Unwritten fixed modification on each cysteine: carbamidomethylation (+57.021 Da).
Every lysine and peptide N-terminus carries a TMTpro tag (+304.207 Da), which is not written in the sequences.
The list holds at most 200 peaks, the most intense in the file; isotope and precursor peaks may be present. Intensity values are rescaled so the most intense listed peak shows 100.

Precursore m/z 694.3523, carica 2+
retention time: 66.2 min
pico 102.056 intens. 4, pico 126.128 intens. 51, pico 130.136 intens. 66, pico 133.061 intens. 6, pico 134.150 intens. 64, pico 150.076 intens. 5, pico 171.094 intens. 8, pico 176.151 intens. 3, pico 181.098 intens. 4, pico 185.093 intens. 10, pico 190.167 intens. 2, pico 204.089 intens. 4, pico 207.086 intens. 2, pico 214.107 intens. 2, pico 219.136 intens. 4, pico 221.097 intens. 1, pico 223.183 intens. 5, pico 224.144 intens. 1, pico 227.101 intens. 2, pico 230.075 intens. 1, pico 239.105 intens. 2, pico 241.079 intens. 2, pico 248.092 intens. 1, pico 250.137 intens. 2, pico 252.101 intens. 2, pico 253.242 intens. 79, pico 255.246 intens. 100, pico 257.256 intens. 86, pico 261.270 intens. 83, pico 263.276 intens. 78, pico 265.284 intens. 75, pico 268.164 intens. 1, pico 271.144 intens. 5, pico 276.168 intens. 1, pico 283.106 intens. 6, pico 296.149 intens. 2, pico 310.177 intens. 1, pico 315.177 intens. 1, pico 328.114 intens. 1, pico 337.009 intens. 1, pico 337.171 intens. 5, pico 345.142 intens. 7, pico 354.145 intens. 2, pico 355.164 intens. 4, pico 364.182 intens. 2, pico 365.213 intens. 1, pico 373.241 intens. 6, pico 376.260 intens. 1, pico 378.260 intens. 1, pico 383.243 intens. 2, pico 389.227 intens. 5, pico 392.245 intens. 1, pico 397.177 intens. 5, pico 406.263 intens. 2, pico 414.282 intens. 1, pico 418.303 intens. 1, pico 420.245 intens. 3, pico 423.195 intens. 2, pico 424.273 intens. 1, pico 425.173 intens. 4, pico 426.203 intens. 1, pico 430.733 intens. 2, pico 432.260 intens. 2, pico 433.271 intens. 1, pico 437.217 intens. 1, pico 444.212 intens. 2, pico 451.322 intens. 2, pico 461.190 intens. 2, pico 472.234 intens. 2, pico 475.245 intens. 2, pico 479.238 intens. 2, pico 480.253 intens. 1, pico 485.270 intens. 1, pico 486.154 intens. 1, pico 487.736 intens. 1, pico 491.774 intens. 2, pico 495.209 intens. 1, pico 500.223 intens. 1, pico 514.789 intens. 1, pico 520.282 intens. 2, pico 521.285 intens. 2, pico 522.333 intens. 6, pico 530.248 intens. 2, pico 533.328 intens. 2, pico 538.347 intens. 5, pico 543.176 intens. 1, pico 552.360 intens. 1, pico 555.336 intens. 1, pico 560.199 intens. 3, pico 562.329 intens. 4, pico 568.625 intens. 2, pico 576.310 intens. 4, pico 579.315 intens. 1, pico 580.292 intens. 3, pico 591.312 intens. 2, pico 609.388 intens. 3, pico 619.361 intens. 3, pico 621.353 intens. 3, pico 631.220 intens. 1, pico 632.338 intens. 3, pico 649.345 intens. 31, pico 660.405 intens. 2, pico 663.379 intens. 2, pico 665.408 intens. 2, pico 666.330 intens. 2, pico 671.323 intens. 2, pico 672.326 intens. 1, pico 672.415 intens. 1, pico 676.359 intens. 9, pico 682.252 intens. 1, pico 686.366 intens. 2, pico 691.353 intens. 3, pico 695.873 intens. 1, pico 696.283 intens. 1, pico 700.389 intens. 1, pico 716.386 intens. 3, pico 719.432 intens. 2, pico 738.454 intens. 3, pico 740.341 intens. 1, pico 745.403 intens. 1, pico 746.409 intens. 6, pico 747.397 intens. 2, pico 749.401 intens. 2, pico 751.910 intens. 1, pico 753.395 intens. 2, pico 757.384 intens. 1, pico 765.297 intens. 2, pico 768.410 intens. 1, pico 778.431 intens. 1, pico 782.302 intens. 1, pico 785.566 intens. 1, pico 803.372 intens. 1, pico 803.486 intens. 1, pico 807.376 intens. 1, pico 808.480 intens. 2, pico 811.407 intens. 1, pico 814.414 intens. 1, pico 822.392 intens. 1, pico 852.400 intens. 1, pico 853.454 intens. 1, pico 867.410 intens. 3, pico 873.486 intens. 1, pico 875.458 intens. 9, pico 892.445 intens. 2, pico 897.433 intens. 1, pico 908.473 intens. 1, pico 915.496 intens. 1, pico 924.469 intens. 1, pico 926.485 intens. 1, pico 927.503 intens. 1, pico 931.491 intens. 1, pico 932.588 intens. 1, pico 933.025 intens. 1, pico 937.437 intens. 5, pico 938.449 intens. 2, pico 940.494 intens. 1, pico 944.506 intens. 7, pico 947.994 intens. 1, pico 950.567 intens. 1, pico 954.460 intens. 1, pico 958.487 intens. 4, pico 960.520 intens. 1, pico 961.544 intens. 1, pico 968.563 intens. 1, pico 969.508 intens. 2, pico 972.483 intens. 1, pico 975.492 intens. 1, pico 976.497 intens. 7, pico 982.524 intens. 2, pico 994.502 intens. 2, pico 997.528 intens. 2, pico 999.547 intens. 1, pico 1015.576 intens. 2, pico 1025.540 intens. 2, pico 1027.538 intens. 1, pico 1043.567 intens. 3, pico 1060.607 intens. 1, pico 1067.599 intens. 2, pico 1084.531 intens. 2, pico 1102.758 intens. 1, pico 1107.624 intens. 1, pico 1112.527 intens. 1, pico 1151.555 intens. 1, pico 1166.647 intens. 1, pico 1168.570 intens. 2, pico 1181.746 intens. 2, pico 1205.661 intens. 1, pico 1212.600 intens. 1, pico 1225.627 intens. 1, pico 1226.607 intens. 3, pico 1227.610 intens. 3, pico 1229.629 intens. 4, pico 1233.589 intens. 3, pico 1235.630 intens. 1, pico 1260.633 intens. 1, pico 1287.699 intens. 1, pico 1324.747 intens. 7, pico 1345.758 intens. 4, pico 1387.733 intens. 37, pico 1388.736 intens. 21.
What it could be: unknown

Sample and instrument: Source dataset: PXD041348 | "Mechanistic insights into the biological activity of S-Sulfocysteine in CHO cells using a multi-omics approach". Source species: Cricetulus griseus. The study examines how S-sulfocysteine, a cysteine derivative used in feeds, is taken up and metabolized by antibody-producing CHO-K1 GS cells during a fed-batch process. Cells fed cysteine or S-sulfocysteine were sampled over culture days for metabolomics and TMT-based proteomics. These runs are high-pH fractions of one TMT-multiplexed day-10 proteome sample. Recorded for this sample: run type: fraction series; strain: CHO-K1 GS; material: cells; extract: tryptic peptides, high pH reversed-phase fraction; fraction: fraction 1. The protease here was trypsin. Spectra from timsTOF Pro.